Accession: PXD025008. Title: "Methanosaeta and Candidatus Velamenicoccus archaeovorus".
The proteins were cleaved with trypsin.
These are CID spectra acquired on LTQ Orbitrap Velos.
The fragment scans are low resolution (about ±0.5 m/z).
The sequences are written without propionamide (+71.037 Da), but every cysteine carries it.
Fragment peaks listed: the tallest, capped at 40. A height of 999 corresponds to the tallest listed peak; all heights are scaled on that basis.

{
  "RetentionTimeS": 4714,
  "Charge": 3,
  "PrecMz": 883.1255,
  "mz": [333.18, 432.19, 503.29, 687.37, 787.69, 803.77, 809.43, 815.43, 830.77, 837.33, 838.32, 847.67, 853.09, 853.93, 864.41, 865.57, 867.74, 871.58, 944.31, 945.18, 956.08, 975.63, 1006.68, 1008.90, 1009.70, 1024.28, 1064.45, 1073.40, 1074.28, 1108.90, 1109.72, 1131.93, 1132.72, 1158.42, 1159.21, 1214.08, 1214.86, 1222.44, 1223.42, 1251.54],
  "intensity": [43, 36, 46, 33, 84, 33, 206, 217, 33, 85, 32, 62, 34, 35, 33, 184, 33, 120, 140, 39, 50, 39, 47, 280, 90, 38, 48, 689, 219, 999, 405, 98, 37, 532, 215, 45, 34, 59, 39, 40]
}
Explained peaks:
* 1108.90 = y22 2+
* 1073.40 = y21 2+
* 1158.42 = y23 2+
* 1008.90 = y20 2+
* 815.43 = y24 3+ or b15-H2O 2+
* 944.31 = y19 2+
* 837.33 = y17 2+
* 787.69 = y16 2+
* 1222.44 = y24 2+
* 503.29 = b5
* 333.18 = b3
* 975.63 = b9
* 1024.28 = b19 2+
* 432.19 = b4
* 687.37 = y14 2+
* 864.41 = y25 3+
Best candidate: GFQVAEEDVVTVMLEDKVGAAAAVAK [0.90]
Chemical formula: C116H191N29O39S
Matched intensity: 61%
Cleavages seen: 11 of 25
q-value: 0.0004
Residues whose order the peaks leave open: D8-V9, T11-V12, M13-G19, A20-K26